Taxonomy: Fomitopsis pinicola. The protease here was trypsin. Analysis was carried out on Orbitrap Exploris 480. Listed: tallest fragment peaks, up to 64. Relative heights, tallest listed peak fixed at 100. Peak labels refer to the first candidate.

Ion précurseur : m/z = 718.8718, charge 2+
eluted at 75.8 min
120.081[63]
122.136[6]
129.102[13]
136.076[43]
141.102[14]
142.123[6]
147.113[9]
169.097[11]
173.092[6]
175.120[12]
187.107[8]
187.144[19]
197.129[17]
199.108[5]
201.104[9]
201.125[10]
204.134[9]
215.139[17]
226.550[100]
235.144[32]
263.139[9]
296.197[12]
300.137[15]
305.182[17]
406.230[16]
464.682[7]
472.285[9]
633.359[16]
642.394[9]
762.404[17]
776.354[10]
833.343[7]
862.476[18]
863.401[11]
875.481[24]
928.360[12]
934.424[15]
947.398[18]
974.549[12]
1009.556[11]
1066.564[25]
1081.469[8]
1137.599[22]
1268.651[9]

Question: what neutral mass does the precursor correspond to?
Computed: 1435.729 Da. Method: (m/z − 1.00728) × 2.

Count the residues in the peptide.
The peptide has 14 residues.

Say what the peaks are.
{"y1": 175.120, "y4": 472.285, "y6": 642.394, "y8": 862.476, "y9": 1009.556, "y10": 1066.564, "y11": 1137.599, "y12": 1268.651, "b2": 169.097, "b3": 300.137, "a2": 141.102, "Imm-F": 120.081, "Imm-Y": 136.076}

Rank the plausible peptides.
APMAGFGYGLPLSR
Est. probability: 99%

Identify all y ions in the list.
y1, y4, y6, y8, y9, y10, y11 and y12.

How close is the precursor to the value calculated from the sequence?
The deviation from the calculated m/z of 718.8714 is +0.6 ppm.

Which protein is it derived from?
Protein-serine/threonine kinase (DAEQUDRAFT_698378, A0A165LNK9, Daedalea quercina), residues 390 to 403 (shared; other genes: 1).

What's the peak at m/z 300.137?
At m/z 300.137 the ion is b3, which denotes the first 3 residues (APM), charge 1+.